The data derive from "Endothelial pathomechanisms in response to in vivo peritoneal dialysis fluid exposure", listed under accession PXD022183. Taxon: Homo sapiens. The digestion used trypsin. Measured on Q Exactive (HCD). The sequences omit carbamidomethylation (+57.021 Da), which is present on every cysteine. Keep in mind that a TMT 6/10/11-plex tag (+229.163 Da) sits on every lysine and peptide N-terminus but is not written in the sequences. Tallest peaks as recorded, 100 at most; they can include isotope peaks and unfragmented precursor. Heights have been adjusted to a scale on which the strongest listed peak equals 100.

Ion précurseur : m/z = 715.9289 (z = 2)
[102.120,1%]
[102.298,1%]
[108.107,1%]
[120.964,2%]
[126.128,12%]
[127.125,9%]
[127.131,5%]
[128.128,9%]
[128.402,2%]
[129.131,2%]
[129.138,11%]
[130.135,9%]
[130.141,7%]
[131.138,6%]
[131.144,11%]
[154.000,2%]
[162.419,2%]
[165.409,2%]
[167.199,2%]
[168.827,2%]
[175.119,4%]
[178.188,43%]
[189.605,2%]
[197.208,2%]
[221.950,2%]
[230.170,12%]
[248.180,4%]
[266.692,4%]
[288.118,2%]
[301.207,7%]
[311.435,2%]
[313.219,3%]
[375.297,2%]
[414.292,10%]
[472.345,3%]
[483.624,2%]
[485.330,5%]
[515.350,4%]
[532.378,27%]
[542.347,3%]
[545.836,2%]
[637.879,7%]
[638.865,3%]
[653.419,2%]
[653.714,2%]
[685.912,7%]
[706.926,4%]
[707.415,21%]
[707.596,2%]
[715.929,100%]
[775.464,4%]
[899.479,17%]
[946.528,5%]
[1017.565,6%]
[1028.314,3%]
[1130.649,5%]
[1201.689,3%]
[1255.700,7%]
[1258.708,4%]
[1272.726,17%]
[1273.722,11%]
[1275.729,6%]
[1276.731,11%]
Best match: ALAGNQDKR
ID confidence: confident
Runners-up: nothing close
Intensity explained: 64%
Bonds covered: 7 of 8
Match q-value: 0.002
Protein match: Alpha-2-macroglobulin (A2M, P01023)
Position in protein: 1155-1163
Measured neutral mass: 1429.843 Da
Order not shown by the fragments: Q6-D7
Peaks accounted for: reporter at 126.128, reporter at 127.125, reporter at 127.131, reporter at 128.128, reporter at 129.131, reporter at 129.138, reporter at 130.135, reporter at 130.141, reporter at 131.138, reporter at 131.144, y1 at 175.119, cleaved tag at 230.170, b1 at 301.207, b2 at 414.292, b3 at 485.330, y2-NH3 at 515.350, y2 at 532.378, b4 at 542.347, precursor-H2O++ at 706.926, precursor-NH3++ at 707.415, precursor++ at 715.929, y4 at 775.464, b7 at 899.479, y6 at 946.528, y7 at 1017.565, y8 at 1130.649